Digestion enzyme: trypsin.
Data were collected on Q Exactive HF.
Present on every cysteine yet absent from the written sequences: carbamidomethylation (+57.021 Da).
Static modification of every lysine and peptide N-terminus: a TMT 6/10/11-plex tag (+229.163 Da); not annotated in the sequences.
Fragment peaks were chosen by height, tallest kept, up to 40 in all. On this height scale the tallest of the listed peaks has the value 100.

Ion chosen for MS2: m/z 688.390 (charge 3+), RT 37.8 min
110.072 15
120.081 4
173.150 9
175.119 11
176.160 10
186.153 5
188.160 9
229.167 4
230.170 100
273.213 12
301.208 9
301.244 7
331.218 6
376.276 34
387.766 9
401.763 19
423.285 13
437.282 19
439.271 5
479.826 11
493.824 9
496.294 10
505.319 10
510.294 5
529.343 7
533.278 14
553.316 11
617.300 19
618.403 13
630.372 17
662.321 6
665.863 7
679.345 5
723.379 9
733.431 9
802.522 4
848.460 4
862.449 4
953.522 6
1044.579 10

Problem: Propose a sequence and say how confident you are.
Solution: TSDEKPVDDIEK
How sure: very strong, 99%

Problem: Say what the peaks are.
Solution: 230.17 cleaved tag, 331.22 b1, 376.28 y1, 505.32 y2, 510.29 b5²⁺, 533.28 b3, 618.40 y3, 662.32 b4, 665.86 b8²⁺, 723.38 b9²⁺, 733.43 y4, 848.46 y5, 1044.58 y7

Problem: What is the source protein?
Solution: Large ribosomal subunit protein uL1m (Mrpl1, Q99N96), residues 65 to 76.

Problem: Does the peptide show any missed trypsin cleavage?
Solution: Zero.

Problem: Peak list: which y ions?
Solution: y1, y2, y3, y4, y5 and y7.